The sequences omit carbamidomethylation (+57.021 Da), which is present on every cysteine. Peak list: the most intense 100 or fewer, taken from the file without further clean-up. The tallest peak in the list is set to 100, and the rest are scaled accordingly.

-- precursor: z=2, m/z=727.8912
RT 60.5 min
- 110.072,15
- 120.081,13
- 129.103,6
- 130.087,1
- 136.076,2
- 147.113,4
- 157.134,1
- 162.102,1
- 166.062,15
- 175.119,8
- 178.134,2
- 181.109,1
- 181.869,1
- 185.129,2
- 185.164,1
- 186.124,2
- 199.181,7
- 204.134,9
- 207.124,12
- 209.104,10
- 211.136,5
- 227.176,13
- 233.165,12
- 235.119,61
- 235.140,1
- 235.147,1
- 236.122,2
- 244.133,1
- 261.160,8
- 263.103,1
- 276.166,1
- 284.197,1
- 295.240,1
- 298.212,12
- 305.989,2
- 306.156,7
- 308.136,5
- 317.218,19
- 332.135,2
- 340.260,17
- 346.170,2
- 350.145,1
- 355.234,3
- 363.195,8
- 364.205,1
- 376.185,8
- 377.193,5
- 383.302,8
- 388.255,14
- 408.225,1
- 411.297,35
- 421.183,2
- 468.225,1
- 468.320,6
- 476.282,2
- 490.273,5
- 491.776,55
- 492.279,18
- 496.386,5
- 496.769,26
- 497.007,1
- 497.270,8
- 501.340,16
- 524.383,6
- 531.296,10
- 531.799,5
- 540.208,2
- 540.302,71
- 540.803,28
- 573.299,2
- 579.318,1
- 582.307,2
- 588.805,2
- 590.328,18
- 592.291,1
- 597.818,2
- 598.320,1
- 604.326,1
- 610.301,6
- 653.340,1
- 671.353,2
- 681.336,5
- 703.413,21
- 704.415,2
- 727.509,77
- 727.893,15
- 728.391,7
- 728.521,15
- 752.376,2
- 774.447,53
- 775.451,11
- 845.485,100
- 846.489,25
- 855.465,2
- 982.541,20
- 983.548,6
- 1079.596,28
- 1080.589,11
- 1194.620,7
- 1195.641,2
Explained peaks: 175.119 (y1 +R), 276.166 (y2 +T), 363.195 (y3 +S), 476.282 (y4 +I), 590.328 (y5 +N), 703.413 (y6 +I), 774.447 (y7 +A), 845.485 (y8 +A), 982.541 (y9 +H), 491.776 (y9²⁺), 1079.596 (y10 +P), 540.302 (y10²⁺), 1194.620 (y11 +D), 597.818 (y11²⁺), 671.353 (y12²⁺ +F), 261.160 (b2 +LF), 376.185 (b3 +D), 610.301 (b5 +PH), 681.336 (b6 +A), 752.376 (b7 +A), 346.170 (y3-NH3), 573.299 (y5-NH3), 531.296 (y10-H2O²⁺), 588.805 (y11-H2O²⁺), 592.291 (b5-H2O), 233.165 (a2), 582.307 (a5), 653.340 (a6), 727.893 (p²⁺), 157.134 (internal-AI-CO), 181.109 (internal-HA-CO), 185.129 (internal-AI), 207.124 (internal-PH-CO), 209.104 (internal-HA), 235.119 (internal-PH), 263.103 (internal-FD), 306.156 (internal-PHA), 350.145 (internal-DPH), 377.193 (internal-PHAA), 421.183 (internal-DPHA), 110.072 (H immonium), 120.081 (F immonium), 236.122 (internal-PH iso1), 492.279 (y9²⁺ iso1), 531.799 (y10-H2O²⁺ iso1), 540.803 (y10²⁺ iso1), 598.320 (y11²⁺ iso1), 704.415 (y6 iso1), 728.391 (p²⁺ iso1), 775.451 (y7 iso1), 846.489 (y8 iso1), 983.548 (y9 iso1)
Putative peptide: LFDPHAAINISTR (confident)
Chemical formula: C65H103N19O19
Calculated mass: 1453.7678 Da
Error: +0.1 ppm
Share of listed intensity explained: 65%
Backbone bonds with an ion: 12 of 12
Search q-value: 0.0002
Observed mass: 1453.768 Da

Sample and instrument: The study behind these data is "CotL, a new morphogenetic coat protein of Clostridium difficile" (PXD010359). The sample was prepared from Clostridioides difficile 630. Experimental condition: strain: 630; material: spores; extract: total spore proteins, urea 8 M. Proteins were proteolysed with trypsin. Fragment spectra were generated by HCD and measured on Q Exactive HF.